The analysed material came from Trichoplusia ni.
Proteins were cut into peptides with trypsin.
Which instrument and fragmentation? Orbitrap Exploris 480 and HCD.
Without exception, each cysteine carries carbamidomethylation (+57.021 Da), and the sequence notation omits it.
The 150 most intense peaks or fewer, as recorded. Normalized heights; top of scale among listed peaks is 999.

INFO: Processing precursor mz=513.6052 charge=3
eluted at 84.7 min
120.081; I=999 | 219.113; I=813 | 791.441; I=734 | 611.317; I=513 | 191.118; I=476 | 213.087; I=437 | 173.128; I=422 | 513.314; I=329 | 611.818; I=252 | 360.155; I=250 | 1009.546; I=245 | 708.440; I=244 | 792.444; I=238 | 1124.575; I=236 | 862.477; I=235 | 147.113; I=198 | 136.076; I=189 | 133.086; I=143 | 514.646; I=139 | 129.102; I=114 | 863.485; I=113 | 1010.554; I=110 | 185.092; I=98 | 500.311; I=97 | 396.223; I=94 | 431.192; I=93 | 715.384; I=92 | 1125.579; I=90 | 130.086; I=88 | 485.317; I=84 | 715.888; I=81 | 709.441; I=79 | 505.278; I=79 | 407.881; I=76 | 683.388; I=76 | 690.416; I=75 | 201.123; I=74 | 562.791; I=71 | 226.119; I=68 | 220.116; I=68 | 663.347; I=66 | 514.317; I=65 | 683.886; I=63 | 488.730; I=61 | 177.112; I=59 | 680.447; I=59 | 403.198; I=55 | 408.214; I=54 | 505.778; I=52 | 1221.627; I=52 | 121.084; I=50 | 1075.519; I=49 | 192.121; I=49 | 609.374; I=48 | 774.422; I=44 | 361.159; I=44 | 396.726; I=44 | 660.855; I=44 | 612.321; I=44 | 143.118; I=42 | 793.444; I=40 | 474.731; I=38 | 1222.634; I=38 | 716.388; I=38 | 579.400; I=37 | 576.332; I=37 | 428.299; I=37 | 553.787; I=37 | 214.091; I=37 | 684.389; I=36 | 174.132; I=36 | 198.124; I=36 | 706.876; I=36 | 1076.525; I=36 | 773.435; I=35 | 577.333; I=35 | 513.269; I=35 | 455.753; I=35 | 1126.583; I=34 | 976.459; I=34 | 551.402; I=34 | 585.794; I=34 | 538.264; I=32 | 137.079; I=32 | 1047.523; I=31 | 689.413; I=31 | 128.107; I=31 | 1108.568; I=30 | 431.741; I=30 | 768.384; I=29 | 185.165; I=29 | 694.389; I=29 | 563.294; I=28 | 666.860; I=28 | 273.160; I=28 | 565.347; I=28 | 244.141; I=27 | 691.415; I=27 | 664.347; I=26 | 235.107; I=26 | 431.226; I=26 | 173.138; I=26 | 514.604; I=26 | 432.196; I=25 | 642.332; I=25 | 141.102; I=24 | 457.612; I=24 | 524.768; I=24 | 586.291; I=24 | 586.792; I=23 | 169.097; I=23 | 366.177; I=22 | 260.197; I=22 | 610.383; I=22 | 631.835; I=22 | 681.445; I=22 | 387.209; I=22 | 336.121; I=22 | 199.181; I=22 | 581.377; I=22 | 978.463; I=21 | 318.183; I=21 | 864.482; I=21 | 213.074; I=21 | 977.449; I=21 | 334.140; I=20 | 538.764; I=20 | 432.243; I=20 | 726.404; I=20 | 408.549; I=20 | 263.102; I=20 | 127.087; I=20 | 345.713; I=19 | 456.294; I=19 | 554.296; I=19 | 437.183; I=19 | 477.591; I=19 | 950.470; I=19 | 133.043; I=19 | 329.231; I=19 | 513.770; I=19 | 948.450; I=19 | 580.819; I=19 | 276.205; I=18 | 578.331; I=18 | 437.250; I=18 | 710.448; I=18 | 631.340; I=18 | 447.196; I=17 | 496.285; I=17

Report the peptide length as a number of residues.
Number of residues: 13.

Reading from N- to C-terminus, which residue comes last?
The residue is lysine (K).

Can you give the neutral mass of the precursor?
Mass (neutral) 1537.794 Da, computed as (m/z − 1.00728) × 3.

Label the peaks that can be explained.
147.113 -> y1 | 565.347 -> y4 | 694.389 -> y5 | 791.441 -> y6 | 396.223 -> y6²⁺ | 862.477 -> y7 | 431.741 -> y7²⁺ | 1009.546 -> y8 | 505.278 -> y8²⁺ | 1124.575 -> y9 | 562.791 -> y9²⁺ | 1221.627 -> y10 | 611.317 -> y10²⁺ | 407.881 -> y10³⁺ | 660.855 -> y11²⁺ | 219.113 -> b2 | 318.183 -> b3 | 129.102 -> y1-H2O | 130.086 -> y1-NH3 | 773.435 -> y6-H2O | 774.422 -> y6-NH3 | 553.787 -> y9-H2O²⁺ | 191.118 -> a2 | 141.102 -> int. AP-CO | 169.097 -> int. AP | 185.092 -> int. PD-CO | 213.087 -> int. PD | 235.107 -> int. DF-CO | 263.102 -> int. DF | 334.140 -> int. DFA | 360.155 -> int. PDF | 431.192 -> int. PDFA | 120.081 -> immonium F | 136.076 -> immonium Y | 121.084 -> immonium F 13C | 137.079 -> immonium Y 13C | 192.121 -> a2 13C | 214.091 -> int. PD 13C | 220.116 -> b2 13C | 361.159 -> int. PDF 13C | 396.726 -> y6²⁺ 13C | 408.214 -> y10³⁺ 13C | 408.549 -> y10³⁺ 13C2 | 432.196 -> int. PDFA 13C | 432.243 -> y7²⁺ 13C | 505.778 -> y8²⁺ 13C | 563.294 -> y9²⁺ 13C | 611.818 -> y10²⁺ 13C | 612.321 -> y10²⁺ 13C2 | 792.444 -> y6 13C | 793.444 -> y6 13C2 | 863.485 -> y7 13C | 864.482 -> y7 13C2 | 1010.554 -> y8 13C | 1125.579 -> y9 13C | 1126.583 -> y9 13C2 | 1222.634 -> y10 13C

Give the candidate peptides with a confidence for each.
FAVPDFAPERYVK (confident, 99%)